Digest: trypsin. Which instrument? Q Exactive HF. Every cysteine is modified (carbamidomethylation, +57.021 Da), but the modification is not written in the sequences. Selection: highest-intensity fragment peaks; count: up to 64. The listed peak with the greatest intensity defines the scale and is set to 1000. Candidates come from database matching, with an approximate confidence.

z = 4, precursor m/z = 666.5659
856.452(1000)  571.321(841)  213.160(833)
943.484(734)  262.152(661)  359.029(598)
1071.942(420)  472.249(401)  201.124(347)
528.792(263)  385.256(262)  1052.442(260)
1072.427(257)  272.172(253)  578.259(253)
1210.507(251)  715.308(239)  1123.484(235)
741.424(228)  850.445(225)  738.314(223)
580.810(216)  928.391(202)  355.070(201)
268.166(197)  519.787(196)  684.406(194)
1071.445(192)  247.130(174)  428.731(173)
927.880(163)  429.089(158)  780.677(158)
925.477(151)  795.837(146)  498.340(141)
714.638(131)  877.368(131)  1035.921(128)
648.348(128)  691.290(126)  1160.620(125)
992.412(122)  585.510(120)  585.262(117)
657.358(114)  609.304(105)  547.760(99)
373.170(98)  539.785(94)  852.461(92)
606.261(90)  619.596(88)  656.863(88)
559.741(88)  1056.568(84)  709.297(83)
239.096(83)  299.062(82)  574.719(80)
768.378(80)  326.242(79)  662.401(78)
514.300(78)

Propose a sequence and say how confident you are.
VILPVASETYDAGHSASSYHNSDSR (0.99)

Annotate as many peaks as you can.
262.152: y2 | 578.259: y5 | 715.308: y6 | 1052.442: y9 | 1123.484: y10 | 1210.507: y11 | 738.314: y14^2+ | 795.837: y15^2+ | 877.368: y16^2+ | 927.880: y17^2+ | 992.412: y18^2+ | 1035.921: y19^2+ | 1071.445: y20^2+ | 714.638: y20^3+ | 213.160: b2 | 326.242: b3 | 268.166: PVA internal | 1071.942: y20^2+ isotope